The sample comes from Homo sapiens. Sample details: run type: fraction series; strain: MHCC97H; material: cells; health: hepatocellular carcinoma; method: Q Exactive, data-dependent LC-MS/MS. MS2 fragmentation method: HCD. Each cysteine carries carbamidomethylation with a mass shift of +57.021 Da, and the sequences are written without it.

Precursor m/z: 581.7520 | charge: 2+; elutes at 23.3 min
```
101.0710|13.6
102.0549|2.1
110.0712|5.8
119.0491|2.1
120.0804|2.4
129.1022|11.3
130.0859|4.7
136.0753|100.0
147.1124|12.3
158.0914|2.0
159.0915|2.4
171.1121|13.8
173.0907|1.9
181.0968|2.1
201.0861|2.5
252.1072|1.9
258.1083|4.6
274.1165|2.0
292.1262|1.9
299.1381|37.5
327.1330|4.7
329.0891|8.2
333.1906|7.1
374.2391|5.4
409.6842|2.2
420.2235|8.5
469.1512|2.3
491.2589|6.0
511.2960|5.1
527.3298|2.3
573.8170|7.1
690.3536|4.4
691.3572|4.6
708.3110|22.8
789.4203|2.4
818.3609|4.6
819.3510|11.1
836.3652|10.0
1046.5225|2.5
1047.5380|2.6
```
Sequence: YYQGCASWK
Probability: 99%
Monoisotopic mass: 1161.4913 Da | Mass error: -1.6 ppm | Protein: 5'-3' exoribonuclease 2 (XRN2, Q9H0D6) | Neutral mass: 1161.489 Da | Residues whose order the peaks leave open: G4-C5
Annotated peaks:
101.0710  imm(Q)
129.1022  y(1)-18
130.0859  y(1)-17
136.0753  imm(Y)
147.1124  y(1)
159.0915  imm(W)
274.1165  internal SW
292.1262  internal YQ
299.1381  a(2)
327.1330  b(2)
333.1906  y(2)
409.6842  y(7)-18^2
420.2235  y(3)
491.2589  y(4)
708.3110  y(6)
818.3609  y(7)-18
836.3652  y(7)